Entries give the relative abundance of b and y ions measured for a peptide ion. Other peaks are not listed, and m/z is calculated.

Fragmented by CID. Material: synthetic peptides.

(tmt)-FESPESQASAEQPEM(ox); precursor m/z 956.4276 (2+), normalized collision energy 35
    392.149: 57 <y3>
    506.281: 3 <b2>
    520.207: 19 <y4>
    593.313: 4 <b3>
    649.250: 11 <y5>
    720.287: 6 <y6>
    807.319: 12 <y7>
    819.409: 6 <b5>
    878.356: 6 <y8>
    906.441: 2 <b6>
    1006.415: 1 <y9>
    1034.499: 7 <b7>
    1093.447: 4 <y10>
    1105.536: 16 <b8>
    1192.568: 10 <b9>
    1263.605: 29 <b10>
    1319.542: 4 <y12>
    1392.648: 47 <b11>
    1406.574: 3 <y13>
    1520.707: 100 <b12>

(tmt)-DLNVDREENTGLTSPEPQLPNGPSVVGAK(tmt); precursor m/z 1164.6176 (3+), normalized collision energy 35
    345.197: 1 <b1>
    376.276: 4 <y1>
    447.313: 2 <y2>
    471.764: 1 <b6++>
    504.334: 10 <y3>
    572.324: 2 <b3>
    577.840: 3 <y10++>
    600.807: 2 <b8++>
    603.403: 7 <y4>
    634.382: 3 <y11++>
    657.828: 2 <b9++>
    671.393: 1 <b4>
    702.471: 2 <y5>
    736.863: 2 <b11++>
    746.938: 3 <y13++>
    786.419: 20 <b5>
    789.503: 2 <y6>
    793.405: 2 <b12++>
    843.928: 4 <b13++>
    886.556: 6 <y7>
    887.444: 9 <b14++>
    903.502: 3 <y16++>
    935.971: 2 <b15++>
    942.521: 11 <b6>
    943.577: 100 <y8>
    954.025: 2 <y17++>
    1000.492: 39 <b16++>
    1010.567: 1 <y18++>
    1049.019: 5 <b17++>
    1057.620: 10 <y9>
    1071.563: 3 <b7>
    1089.602: 3 <y20++>
    1113.048: 32 <b18++>
    1146.624: 10 <y21++>
    1154.673: 4 <y10>
    1169.590: 6 <b19++>
    1200.606: 4 <b8>
    1211.145: 2 <y22++>
    1218.116: 6 <b20++>
    1267.757: 3 <y11>
    1275.666: 84 <y23++>
    1314.649: 4 <b9>
    1353.717: 2 <y24++>
    1395.816: 1 <y12>
    1415.696: 3 <b10>
    1460.764: 1 <y26++>
    1472.718: 3 <b11>
    1492.869: 3 <y13>
    1494.759: 10 <b26++>
    1558.789: 2 <b28++>
    1574.328: 2 <y28++>
    1585.802: 7 <b12>
    1686.850: 8 <b13>
    1773.882: 8 <b14>
    1999.977: 8 <b16>

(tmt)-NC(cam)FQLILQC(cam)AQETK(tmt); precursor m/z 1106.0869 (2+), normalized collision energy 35
    344.213: 4 <b1>
    376.276: 9 <y1>
    477.323: 22 <y2>
    504.244: 10 <b2>
    606.366: 14 <y3>
    651.312: 16 <b3>
    716.905: 5 <y10++>
    734.425: 13 <y4>
    779.371: 54 <b4>
    780.935: 2 <y11++>
    805.462: 21 <y5>
    892.455: 85 <b5>
    965.492: 47 <y6>
    1005.539: 100 <b6>
    1093.551: 15 <y7>
    1118.623: 29 <b7>
    1206.635: 99 <y8>
    1246.682: 31 <b8>
    1319.719: 44 <y9>
    1406.712: 7 <b9>
    1432.803: 22 <y10>
    1477.749: 7 <b10>
    1560.862: 12 <y11>
    1605.808: 7 <b11>
    1707.930: 6 <y12>
    1734.850: 12 <b12>
    1835.898: 6 <b13>
    1867.961: 5 <y13>

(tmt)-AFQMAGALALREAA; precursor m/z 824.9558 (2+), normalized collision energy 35
    301.207: 16 <b1>
    448.276: 15 <b2>
    559.320: 1 <y5>
    576.334: 32 <b3>
    601.322: 1 <y12++>
    630.357: 22 <y6>
    674.856: 5 <y13++>
    680.392: 9 <b11++>
    707.375: 25 <b4>
    743.441: 7 <y7>
    744.913: 45 <b12++>
    778.412: 3 <b5>
    780.432: 100 <b13++>
    814.478: 8 <y8>
    835.433: 36 <b6>
    871.500: 2 <y9>
    906.471: 2 <b7>
    942.537: 40 <y10>
    1019.555: 31 <b8>
    1073.577: 31 <y11>
    1201.636: 23 <y12>
    1203.676: 2 <b10>
    1348.704: 35 <y13>